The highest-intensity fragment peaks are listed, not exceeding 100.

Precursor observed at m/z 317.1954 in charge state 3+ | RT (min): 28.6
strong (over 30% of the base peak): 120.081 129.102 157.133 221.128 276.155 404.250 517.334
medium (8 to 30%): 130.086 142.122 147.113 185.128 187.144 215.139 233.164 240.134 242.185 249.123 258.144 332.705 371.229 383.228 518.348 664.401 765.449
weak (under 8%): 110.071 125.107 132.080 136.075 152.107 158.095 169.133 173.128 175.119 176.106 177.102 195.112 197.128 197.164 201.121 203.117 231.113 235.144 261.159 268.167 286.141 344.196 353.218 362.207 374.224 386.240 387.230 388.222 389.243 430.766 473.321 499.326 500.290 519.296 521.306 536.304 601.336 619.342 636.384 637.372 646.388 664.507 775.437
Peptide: ALTFIKEK, probability 0.99
Chemical formula: C45H76N10O12
Share of listed intensity explained: 83%
From protein: Collagen alpha-1(XII) chain (COL12A1, Q99715)
Position in protein: 2406-2413
Protein's organism: Homo sapiens
Neutral mass: 948.564 Da
Order taken from the database: A1-L2
Fragment annotation: 120.081 F immonium, 129.102 y1-H2O, 130.086 y1-NH3, 147.113 y1, 157.133 a2, 185.128 b2, 187.144 internal LT-CO, 197.128 internal LT-H2O, 215.139 internal LT, 221.128 internal TF-CO, 231.113 internal TF-H2O, 233.164 internal FI-CO, 242.185 internal IK, 249.123 internal TF, 258.144 y2-H2O, 261.159 internal FI, 268.167 b3-H2O, 276.155 y2, 332.705 y5^2, 344.196 internal LTF-H2O, 353.218 internal IKE-H2O, 362.207 internal LTF, 371.229 internal IKE, 374.224 y6-H2O^2, 383.228 y6^2, 386.240 y3-H2O, 404.250 y3, 430.766 y7-H2O^2, 499.326 y4-H2O, 517.334 y4, 646.388 y5-H2O, 664.401 y5, 765.449 y6

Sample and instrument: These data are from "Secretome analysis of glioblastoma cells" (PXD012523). Source organism: Homo sapiens. Conditions of this sample: strain: LN308 glioblastoma cell line; material: conditioned medium (secretome); medium: serum-free DMEM; extract: ethanol-precipitated proteins, tryptic digest. The proteins were cleaved with trypsin. Recorded with HCD fragmentation (instrument: Q Exactive).